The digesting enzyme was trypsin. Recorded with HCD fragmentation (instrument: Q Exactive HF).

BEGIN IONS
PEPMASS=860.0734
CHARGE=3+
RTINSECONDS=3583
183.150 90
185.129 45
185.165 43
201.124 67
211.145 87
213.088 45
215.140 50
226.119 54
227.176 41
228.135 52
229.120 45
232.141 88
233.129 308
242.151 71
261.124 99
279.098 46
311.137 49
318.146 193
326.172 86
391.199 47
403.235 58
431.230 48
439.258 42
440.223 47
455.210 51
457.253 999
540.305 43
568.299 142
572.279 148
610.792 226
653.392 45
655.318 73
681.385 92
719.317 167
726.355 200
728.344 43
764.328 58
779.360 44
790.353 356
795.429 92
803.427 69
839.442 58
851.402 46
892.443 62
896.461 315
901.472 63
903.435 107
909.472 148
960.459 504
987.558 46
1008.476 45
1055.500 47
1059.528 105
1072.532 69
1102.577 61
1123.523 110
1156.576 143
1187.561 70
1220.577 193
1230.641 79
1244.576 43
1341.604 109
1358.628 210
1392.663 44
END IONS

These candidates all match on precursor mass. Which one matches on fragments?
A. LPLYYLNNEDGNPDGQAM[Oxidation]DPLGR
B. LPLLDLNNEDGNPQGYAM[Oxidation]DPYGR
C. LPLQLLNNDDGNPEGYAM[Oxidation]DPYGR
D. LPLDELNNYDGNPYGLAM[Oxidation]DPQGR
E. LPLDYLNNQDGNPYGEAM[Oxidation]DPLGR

Candidate D: LPLDELNNYDGNPYGLAM[Oxidation]DPQGR.

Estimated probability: 99%
Peaks accounted for: 183.150 (a2+), 185.129 (internal LA), 201.124 (internal LD-CO), 211.145 (b2+), 213.088 (internal DP), 226.119 (internal PQ), 228.135 (internal LN), 229.120 (internal LD), 232.141 (y2+), 233.129 (internal PY-CO), 242.151 (internal GLA), 261.124 (internal PY), 279.098 (internal YD), 318.146 (internal PYG), 326.172 (internal PLD), 431.230 (internal PYGL), 439.258 (b4+), 440.223 (y4-NH3+), 457.253 (y4+), 540.305 (a5+), 568.299 (b5+), 572.279 (y5+), 610.792 (y11++), 653.392 (a6+), 655.318 (y6-CH4SO+), 681.385 (b6+), 719.317 (y6+), 726.355 (y7-CH4SO+), 790.353 (y7+), 795.429 (b7+), 839.442 (y8-CH4SO+), 892.443 (b8-NH3+), 896.461 (y9-CH4SO+), 903.435 (y8+), 909.472 (b8+), 960.459 (y9+), 1055.500 (b9-NH3+), 1059.528 (y10-CH4SO+), 1072.532 (b9+), 1123.523 (y10+), 1156.576 (y11-CH4SO+), 1187.561 (b10+), 1220.577 (y11+), 1244.576 (b11+), 1341.604 (b12-NH3+), 1358.628 (b12+)